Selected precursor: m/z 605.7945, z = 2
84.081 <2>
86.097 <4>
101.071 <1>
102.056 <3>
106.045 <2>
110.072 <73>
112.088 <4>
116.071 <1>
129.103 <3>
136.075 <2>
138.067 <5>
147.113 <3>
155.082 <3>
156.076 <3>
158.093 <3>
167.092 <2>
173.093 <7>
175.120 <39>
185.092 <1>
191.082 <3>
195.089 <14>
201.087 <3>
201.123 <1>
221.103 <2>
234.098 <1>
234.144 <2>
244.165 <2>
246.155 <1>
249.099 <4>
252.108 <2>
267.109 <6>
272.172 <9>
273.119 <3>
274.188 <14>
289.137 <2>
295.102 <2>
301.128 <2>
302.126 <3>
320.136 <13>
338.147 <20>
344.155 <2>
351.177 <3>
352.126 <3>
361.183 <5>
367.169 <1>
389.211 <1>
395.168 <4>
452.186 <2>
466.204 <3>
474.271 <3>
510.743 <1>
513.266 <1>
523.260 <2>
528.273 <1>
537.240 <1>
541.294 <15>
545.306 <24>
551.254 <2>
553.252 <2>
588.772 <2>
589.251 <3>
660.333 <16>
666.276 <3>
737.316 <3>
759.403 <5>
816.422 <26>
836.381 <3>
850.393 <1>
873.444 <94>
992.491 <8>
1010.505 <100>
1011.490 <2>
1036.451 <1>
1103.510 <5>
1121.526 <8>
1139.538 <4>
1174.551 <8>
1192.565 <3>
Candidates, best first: {"AEHGGVDALADR": "99%"}
Modifications: none
Chemical formula: C49H79N17O19
Theoretical neutral mass: 1209.5738 Da
Error: +0.5 ppm
Explained intensity: 80%
Backbone bonds with an ion: 10 of 11
Taxon: Streptomyces rimosus
Precursor neutral mass: 1209.574 Da
Order taken from the database: A10-D11
Assignments:
mz,ion
86.097,imm L/I
102.056,imm E
110.072,imm H
112.088,imm R-NH3
158.093,y1-NH3+
167.092,int. HG-CO
173.093,a2+
175.120,y1+
195.089,int. HG
201.087,b2+
249.099,int. EH-H2O
252.108,int. HGG
267.109,int. EH
273.119,y2-NH3+
320.136,b3-H2O+
338.147,b3+
344.155,y3-NH3+
351.177,int. HGGV
361.183,y3+
395.168,b4+
452.186,b5+
474.271,y4+
523.260,a6+
528.273,y5-NH3+
545.306,y5+
551.254,b6+
660.333,y6+
666.276,b7+
737.316,b8+
759.403,y7+
816.422,y8+
850.393,b9+
873.444,y9+
992.491,y10-H2O+
1010.505,y10+
1121.526,y11-H2O+
1139.538,y11+

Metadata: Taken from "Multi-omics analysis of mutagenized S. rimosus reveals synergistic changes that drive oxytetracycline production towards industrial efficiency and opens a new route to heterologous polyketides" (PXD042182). In terms of species, the sample is from Streptomyces rimosus subsp. rimosus. Proteolysis was carried out with trypsin. Acquired on Q Exactive HF. Processing: isotope clusters collapsed and converted to charge 1; other peaks left as measured.